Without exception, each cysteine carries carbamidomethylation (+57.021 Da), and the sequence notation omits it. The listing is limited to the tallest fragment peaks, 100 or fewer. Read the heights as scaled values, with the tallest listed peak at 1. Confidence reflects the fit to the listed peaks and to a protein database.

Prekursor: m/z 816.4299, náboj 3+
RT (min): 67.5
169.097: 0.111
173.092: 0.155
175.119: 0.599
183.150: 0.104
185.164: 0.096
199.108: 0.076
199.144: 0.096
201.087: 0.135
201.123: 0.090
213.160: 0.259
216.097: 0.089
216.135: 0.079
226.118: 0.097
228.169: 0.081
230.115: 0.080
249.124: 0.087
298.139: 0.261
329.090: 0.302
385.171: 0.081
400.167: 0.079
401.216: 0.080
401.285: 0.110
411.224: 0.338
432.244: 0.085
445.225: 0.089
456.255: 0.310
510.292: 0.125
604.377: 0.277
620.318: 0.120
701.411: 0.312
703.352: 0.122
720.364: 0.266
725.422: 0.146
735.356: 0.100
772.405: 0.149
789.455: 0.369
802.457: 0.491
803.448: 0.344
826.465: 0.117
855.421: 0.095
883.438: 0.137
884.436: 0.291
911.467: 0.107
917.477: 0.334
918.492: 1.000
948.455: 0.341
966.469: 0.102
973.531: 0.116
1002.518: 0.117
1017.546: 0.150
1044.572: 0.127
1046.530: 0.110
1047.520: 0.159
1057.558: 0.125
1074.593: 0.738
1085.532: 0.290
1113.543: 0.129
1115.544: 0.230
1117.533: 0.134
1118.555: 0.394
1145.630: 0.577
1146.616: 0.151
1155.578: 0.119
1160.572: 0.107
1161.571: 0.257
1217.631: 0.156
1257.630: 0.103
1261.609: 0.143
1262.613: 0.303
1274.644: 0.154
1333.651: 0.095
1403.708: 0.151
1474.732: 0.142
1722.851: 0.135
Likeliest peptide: KSPAELVTFAEEAGVENASTLRK
Confidence in the match: 0.99
Theoretical neutral mass: 2446.2704 Da; Mass error: -1.0 ppm; Explained intensity: 35%; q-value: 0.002; Observed mass: 2446.268 Da
Interpreted peaks: 918.492 [y8]; 1074.593 [y10]; 1145.630 [y11]; 789.455 [y7]; 411.224 [internal-PAEL]; 604.377 [y5]; 298.139 [internal-PAE]; 1403.708 [y13]; 725.422 [b7]; 1474.732 [y14]; 1722.851 [y16]; 1044.572 [b10]; 1057.558 [y10-NH3]; 510.292 [internal-PAELV]; 826.465 [b8]; 973.531 [b9]; 911.467 [y17++]; 1257.630 [y12-NH3]; 385.171 [internal-SPAE]; 216.135 [b2]; 199.108 [b2-NH3]

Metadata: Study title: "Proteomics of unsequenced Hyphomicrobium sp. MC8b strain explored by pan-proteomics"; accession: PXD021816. The material is from Hyphomicrobium sp. MC8b. Cell pellets lysed in LDS buffer with bead beating; short SDS-PAGE, single gel band in-gel trypsin digestion; nanoLC C18 90-min gradient on Q Exactive HF, Top20 data-dependent HCD, label-free quantification. Sample details: strain: MC8b; material: cells; medium: mineral minimal medium; time: exponential phase; genome: PRJEB40967. The peptides come from proteins digested with trypsin. The mass spectrometer used for acquisition was Q Exactive HF.